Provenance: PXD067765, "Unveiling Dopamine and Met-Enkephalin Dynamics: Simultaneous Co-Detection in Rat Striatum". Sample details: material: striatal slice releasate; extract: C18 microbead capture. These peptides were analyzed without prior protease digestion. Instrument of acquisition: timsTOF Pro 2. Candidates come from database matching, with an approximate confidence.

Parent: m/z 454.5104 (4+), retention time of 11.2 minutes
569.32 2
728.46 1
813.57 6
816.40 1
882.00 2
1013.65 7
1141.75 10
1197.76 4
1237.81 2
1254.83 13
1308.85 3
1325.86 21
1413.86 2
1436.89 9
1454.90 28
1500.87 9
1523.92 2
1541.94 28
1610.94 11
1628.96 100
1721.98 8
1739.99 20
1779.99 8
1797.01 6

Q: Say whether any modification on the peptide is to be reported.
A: Nope.

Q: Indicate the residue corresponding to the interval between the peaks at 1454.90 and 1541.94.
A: Measured gap 87.04 versus residue mass 87.03: a match to serine (S).

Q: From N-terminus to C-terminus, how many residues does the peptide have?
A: It has 16 residues.

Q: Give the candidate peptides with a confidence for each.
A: GESSEALKAEKRRLIK, 99%

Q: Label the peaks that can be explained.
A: 1628.96 -> y14+ | 1541.94 -> y13+ | 1454.90 -> y12+ | 1325.86 -> y11+ | 1739.99 -> y15-H2O+ | 1254.83 -> y10+ | 1610.94 -> y14-H2O+ | 1141.75 -> y9+ | 1436.89 -> y12-H2O+ | 1013.65 -> y8+ | 813.57 -> y6+ | 1308.85 -> y11-NH3+ | 1237.81 -> y10-NH3+ | 1523.92 -> y13-H2O+

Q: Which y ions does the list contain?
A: y6, y8, y9, y10, y11, y12, y13 and y14.

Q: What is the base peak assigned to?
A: That's y14+ at m/z 1628.96, in other words the last 14 residues (SSEALKAEKRRLIK), charge 1+.